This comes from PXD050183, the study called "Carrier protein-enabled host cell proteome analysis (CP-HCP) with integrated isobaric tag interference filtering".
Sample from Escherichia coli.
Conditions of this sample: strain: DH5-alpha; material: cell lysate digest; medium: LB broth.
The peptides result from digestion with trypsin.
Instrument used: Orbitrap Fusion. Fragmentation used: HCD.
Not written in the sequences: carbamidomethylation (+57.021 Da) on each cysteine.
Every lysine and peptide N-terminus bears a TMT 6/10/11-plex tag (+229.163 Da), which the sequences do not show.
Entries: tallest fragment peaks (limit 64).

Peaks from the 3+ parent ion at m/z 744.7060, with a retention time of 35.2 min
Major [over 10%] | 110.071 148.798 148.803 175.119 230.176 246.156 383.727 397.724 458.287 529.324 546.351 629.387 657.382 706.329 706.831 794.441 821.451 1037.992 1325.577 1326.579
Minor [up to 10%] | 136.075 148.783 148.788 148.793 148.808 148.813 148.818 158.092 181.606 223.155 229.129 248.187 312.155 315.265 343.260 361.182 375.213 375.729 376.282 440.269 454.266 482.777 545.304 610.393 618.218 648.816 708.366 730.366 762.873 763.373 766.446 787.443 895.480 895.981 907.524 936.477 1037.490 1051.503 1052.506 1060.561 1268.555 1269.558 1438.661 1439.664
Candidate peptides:
  IDAQHIGGCDDLYALDAR [99%]
Formula: C92[13C]4H151N26[15N]O32S
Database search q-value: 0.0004
Protein: Glutaredoxin 3 (grxC, P0AC64)
Position in protein: 58-75
Termini: one end was not made by the enzyme
Stretches of unproven order: G8-C9, A14-L15
Interpreted peaks: 657.382 b4, 246.156 y2, 110.071 immonium H, 397.724 b5^2, 1326.579 y12+i, 1325.577 y12, 458.287 b2, 529.324 b3, 706.831 b11^2+i, 706.329 b11^2, 794.441 b5, 629.387 a4, 821.451 y7, 175.119 y1, 1439.664 y13+i, 708.366 y6, 545.304 y5, 1269.558 y11+i, 936.477 y8, 766.446 a5, 1268.555 y11, 1438.661 y13, 763.373 b12^2+i, 361.182 y3, 454.266 b6^2, 440.269 b2-H2O, 343.260 b1, 1052.506 y9+i, 762.873 b12^2, 229.129 y2-NH3, 1051.503 y9, 482.777 b7^2, 136.075 immonium Y, 648.816 b10^2, 315.265 a1, 158.092 y1-NH3, 907.524 b6